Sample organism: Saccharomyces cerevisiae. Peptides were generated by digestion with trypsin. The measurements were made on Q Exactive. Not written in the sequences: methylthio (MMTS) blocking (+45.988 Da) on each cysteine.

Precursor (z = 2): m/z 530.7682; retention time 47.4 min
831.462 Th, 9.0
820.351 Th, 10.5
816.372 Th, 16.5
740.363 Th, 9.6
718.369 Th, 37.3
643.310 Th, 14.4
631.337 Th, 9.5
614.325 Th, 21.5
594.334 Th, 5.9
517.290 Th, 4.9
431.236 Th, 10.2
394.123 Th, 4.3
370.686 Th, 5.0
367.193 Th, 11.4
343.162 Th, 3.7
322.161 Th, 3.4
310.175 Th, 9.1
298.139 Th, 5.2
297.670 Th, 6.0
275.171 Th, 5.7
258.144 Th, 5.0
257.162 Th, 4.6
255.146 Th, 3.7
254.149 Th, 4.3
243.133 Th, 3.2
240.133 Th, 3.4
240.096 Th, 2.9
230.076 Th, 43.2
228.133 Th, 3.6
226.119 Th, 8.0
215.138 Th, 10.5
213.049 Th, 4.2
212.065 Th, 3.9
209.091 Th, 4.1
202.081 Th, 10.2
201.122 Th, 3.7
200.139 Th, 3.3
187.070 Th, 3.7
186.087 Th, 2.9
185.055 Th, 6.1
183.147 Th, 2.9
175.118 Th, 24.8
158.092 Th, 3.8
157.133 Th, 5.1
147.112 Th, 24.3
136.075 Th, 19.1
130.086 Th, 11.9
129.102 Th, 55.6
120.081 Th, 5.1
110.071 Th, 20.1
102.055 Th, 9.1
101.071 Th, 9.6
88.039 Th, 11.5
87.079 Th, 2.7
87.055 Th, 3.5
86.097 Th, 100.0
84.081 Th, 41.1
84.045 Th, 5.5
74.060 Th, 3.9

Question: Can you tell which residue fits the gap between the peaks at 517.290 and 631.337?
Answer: Gap: 114.047 | Match: asparagine (N) | Residue mass: 114.043

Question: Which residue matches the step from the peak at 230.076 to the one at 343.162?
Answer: The gap comes to 113.086. The residue that fits is leucine or isoleucine (L/I), residue mass 113.084.

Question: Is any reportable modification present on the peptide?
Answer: No, none.

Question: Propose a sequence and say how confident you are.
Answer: DNISNLEQK (99%)

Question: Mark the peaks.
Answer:
147.11 → y1
275.17 → y2
517.29 → y4
631.34 → y5
718.37 → y6
831.46 → y7
230.08 → b2
343.16 → b3
129.10 → y1-H2O
130.09 → y1-NH3
257.16 → y2-H2O
258.14 → y2-NH3
212.07 → b2-H2O
213.05 → b2-NH3
88.04 → a1
202.08 → a2
200.14 → internal-NI-CO
201.12 → internal-IS
215.14 → internal-LE-CO
228.13 → internal-NI
243.13 → internal-LE
84.05 → immonium E-H2O
84.08 → immonium K-NH3
86.10 → immonium L/I
87.06 → immonium N
101.07 → immonium Q
102.06 → immonium E

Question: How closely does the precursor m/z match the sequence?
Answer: With a calculated m/z of 530.7671, the error comes to +2.1 ppm.